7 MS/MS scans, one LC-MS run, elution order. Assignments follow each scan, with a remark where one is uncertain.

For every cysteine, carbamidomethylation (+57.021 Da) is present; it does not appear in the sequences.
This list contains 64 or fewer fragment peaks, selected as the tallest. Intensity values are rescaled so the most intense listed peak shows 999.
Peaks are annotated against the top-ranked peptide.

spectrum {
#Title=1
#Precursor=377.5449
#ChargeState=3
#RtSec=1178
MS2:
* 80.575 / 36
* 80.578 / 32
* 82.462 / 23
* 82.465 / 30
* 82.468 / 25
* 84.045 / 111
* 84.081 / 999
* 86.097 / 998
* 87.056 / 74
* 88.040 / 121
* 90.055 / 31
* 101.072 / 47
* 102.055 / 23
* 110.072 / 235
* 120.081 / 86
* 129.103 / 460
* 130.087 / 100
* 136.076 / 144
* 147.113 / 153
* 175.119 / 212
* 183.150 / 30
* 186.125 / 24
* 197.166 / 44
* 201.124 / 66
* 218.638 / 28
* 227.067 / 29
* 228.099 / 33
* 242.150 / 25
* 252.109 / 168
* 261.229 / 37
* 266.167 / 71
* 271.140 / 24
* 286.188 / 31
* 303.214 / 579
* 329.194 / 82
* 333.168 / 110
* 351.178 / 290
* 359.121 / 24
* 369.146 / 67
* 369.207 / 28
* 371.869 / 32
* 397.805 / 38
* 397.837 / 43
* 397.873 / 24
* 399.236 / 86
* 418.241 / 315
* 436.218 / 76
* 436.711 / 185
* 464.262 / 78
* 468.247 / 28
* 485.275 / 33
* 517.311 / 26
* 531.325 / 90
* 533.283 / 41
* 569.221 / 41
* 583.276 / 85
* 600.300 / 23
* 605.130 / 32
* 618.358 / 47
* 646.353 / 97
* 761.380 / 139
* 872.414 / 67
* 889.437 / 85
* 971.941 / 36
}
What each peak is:
mz,ion
84.045,immonium Q-NH3
84.081,immonium K-NH3
86.097,immonium L/I
88.040,immonium D
101.072,immonium Q
175.119,y1
242.150,int IQ
266.167,y4²⁺
286.188,y2-NH3
303.214,y2
359.121,int QN[+0.9840]D
371.869,prec-NH3³⁺
418.241,y3
436.218,y7-H2O²⁺
436.711,y7-NH3²⁺
468.247,b4-NH3
485.275,b4
531.325,y4
583.276,b5-NH3
600.300,b5
646.353,y5
761.380,y6
872.414,y7-NH3
889.437,y7
Sequence: KIQN[+0.9840]DLDKR
Confidence: 0.99
Mods: deamidation on N4
Theoretical neutral mass: 1129.6091 Da
Share of listed intensity explained: 60%
Backbone bonds with an ion: 7 of 8
Protein: Lon protease (lon, A0A0B7GSF2)

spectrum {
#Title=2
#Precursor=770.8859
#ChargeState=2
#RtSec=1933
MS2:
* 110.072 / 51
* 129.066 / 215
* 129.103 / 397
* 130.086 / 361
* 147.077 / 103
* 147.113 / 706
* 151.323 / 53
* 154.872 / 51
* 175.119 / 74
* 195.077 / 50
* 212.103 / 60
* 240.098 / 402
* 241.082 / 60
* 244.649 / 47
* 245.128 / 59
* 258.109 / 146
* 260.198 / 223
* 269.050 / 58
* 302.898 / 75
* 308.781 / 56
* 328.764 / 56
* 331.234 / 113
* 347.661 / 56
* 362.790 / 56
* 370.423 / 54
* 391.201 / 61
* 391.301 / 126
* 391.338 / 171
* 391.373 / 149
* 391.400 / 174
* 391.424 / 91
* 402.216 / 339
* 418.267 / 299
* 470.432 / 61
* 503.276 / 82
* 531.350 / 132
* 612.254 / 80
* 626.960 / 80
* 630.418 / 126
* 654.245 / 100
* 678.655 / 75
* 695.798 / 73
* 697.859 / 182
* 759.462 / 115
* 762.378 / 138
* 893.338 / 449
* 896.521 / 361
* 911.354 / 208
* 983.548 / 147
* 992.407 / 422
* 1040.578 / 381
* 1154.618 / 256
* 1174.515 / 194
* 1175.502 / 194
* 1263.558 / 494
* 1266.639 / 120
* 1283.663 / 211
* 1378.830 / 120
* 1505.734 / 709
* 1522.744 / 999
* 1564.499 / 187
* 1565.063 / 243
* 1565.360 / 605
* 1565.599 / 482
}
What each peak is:
mz,ion
110.072,immonium H
129.103,y1-H2O
130.086,y1-NH3
147.113,y1
240.098,b2-H2O
241.082,b2-NH3
258.109,b2
260.198,y2
331.234,y3
418.267,y4
531.350,y5
630.418,y6
759.462,y7
762.378,prec-NH3²⁺
893.338,b8-H2O
896.521,y8
911.354,b8
983.548,y9
992.407,b9-H2O
1040.578,y10
1154.618,y11
1263.558,b12-H2O
1266.639,y12-NH3
1283.663,y12
Sequence: EQENGSHEVLSAIK
Confidence: 0.75

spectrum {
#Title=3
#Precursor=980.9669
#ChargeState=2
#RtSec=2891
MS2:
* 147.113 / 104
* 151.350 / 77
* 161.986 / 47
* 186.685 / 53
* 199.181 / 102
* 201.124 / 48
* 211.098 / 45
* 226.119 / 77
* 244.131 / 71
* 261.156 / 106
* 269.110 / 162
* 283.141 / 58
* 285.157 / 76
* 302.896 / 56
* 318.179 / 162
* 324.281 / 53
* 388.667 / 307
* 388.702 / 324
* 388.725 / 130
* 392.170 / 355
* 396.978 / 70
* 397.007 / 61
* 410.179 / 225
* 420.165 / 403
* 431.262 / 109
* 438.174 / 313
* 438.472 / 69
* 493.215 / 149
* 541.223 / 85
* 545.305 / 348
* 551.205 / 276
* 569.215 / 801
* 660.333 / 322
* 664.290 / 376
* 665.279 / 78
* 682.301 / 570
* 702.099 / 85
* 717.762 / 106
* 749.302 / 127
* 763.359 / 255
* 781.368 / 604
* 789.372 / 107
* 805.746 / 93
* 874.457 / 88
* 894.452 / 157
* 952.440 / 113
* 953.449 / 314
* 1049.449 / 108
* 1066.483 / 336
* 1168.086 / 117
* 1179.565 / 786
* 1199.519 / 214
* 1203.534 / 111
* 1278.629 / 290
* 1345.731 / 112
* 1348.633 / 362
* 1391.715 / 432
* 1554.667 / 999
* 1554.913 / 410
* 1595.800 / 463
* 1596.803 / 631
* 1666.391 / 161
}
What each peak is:
mz,ion
147.113,y1
244.131,y2-NH3
261.156,y2
269.110,int HM
285.157,int NLG
318.179,y3
410.179,a4
420.165,b4-H2O
431.262,y4
438.174,b4
541.223,a5
545.305,y5
551.205,b5-H2O
569.215,b5
660.333,y6
664.290,b6-H2O
665.279,b6-NH3
682.301,b6
763.359,b7-H2O
781.368,b7
789.372,y7
894.452,b8
952.440,y8
953.449,y8+i
1049.449,y9-NH3
1066.483,y9
1179.565,y10
1278.629,y11
1391.715,y12
Sequence: EGNHMLVLNYEDNLGNK selected as M+1
Confidence: 0.99
Mods: none
Theoretical neutral mass: 1958.9156 Da
Share of listed intensity explained: 57%
Backbone bonds with an ion: 13 of 16

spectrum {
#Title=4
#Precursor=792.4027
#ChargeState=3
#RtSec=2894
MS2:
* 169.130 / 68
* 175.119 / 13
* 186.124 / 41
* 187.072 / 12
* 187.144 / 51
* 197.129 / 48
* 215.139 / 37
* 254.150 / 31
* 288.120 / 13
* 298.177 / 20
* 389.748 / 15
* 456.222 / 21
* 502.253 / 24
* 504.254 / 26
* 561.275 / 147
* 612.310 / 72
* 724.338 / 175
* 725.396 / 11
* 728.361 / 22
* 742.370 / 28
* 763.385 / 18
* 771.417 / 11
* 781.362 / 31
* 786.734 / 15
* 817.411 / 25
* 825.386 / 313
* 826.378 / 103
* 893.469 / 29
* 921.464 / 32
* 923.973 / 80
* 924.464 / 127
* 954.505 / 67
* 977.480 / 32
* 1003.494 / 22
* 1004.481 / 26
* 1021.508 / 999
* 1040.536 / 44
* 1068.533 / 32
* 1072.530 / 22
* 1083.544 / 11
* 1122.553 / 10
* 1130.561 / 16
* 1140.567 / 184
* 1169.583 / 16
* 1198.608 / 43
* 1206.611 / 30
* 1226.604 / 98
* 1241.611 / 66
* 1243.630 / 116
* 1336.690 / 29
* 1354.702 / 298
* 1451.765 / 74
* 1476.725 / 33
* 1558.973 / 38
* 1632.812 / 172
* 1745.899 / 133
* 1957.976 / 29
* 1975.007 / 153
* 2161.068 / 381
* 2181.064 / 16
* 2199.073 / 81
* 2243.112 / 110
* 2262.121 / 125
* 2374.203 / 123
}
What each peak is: no assignments
Sequence: no confident match

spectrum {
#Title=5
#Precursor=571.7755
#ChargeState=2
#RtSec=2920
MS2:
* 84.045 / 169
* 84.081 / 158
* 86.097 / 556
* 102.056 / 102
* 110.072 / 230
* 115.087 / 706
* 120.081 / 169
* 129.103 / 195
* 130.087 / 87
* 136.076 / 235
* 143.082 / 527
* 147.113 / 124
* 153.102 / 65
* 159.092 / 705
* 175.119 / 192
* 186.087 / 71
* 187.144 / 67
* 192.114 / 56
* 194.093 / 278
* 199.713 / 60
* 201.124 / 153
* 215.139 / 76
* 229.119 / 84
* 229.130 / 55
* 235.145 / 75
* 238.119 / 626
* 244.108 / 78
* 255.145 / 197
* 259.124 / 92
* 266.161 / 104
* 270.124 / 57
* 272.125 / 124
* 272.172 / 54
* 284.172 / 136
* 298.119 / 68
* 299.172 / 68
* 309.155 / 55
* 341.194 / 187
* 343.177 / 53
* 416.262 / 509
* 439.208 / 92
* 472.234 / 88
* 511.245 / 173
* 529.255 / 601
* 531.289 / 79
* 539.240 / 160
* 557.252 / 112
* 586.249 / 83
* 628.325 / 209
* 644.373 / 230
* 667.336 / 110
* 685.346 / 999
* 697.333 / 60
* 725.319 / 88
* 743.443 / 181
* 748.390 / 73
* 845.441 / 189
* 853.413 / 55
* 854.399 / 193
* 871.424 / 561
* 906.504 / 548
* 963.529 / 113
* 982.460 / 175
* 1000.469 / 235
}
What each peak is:
mz,ion
84.045,immonium E-H2O
84.081,immonium K-NH3
102.056,immonium E
110.072,immonium H
115.087,a1
129.103,y1-H2O
130.087,y1-NH3
143.082,b1
147.113,y1
159.092,immonium W
244.108,int WG
266.161,y2-H2O
272.125,b2
284.172,y2
341.194,y3
343.177,y7²⁺
472.234,y4
529.255,y5
628.325,y6
685.346,y7
854.399,y8-NH3
871.424,y8
982.460,y9-H2O
1000.469,y9
Sequence: [+43.0058]-VEWGVGMGHK
Confidence: 0.90
Mods: carbamylation on the N-terminus
Theoretical neutral mass: 1141.5339 Da
Share of listed intensity explained: 52%
Backbone bonds with an ion: 9 of 9

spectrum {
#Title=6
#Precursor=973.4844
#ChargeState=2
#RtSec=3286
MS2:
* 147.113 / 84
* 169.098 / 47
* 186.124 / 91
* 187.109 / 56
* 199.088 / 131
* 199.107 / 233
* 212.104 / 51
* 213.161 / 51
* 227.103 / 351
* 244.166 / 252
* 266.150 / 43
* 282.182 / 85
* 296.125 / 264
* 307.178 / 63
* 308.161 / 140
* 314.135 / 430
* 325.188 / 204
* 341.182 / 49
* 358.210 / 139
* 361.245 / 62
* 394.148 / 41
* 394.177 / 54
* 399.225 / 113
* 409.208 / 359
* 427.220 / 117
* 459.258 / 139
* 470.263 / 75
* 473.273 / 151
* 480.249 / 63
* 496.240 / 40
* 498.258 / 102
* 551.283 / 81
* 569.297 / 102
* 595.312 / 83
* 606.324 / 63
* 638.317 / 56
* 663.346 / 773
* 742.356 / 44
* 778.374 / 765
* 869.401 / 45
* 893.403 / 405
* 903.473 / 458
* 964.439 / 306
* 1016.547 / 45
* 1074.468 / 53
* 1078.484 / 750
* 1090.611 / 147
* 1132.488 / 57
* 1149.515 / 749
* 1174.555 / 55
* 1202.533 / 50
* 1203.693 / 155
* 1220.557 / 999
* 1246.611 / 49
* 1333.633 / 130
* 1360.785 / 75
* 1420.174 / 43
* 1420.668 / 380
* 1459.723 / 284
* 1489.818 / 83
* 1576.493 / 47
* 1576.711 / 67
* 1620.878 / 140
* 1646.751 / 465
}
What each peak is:
mz,ion
147.113,y1
169.098,b2-H2O
187.109,b2
199.107,int PE-CO
212.104,int NP
227.103,int PE
244.166,y2
282.182,b3-H2O
296.125,int PES-H2O
314.135,int PES
341.182,y3-NH3
358.210,y3
427.220,int SIPE
459.258,y4
498.258,int PESIA
569.297,int PESIAA
595.312,b6-H2O
606.324,y5
663.346,y6
778.374,y7
893.403,y8
964.439,y9
1078.484,y10
1132.488,y11-NH3
1149.515,y11
1202.533,y12-H2O
1220.557,y12
1333.633,y13
1420.668,y14
1646.751,y16
Sequence: VSIPESIAANADN[+0.9840]GFTNPK
Confidence: 0.99
Mods: deamidation on N13
Theoretical neutral mass: 1944.9429 Da
Share of listed intensity explained: 70%
Backbone bonds with an ion: 16 of 18
Protein: ABC transporter permease (FUT82_05585, A0A0B7H1P9)

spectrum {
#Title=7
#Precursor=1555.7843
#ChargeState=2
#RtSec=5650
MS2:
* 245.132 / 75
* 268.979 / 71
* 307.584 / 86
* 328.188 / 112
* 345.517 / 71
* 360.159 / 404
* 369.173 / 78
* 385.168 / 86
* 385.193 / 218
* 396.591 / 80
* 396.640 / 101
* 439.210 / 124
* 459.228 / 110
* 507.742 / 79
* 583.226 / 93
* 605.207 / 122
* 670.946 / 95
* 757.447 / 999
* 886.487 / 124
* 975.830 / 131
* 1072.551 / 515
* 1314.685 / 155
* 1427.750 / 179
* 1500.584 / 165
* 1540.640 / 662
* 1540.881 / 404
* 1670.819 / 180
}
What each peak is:
mz,ion
245.132,b2
328.188,int LDV
360.159,b3
459.228,b4
757.447,y7
886.487,y8
1072.551,y10
1314.685,y12
Sequence: MLDVISSYSDEVTELLLEGEEPSAELIK selected as M+1
Confidence: 0.90
Mods: none
Theoretical neutral mass: 3108.5312 Da
Share of listed intensity explained: 45%
Backbone bonds with an ion: 7 of 27
Protein: Elongation factor G (fusA, A0A0B7GWM9)

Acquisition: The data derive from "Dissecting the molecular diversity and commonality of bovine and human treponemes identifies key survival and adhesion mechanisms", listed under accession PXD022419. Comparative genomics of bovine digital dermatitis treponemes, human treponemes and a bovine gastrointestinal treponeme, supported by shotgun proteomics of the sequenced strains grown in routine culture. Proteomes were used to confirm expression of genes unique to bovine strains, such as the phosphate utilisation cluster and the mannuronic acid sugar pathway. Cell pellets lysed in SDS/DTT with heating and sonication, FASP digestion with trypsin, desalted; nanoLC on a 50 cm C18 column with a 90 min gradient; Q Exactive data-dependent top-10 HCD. Experimental condition: organism: Treponema phagedenis; material: cell pellet. The peptides come from proteins digested with trypsin. The mass spectrometer used for acquisition was Q Exactive.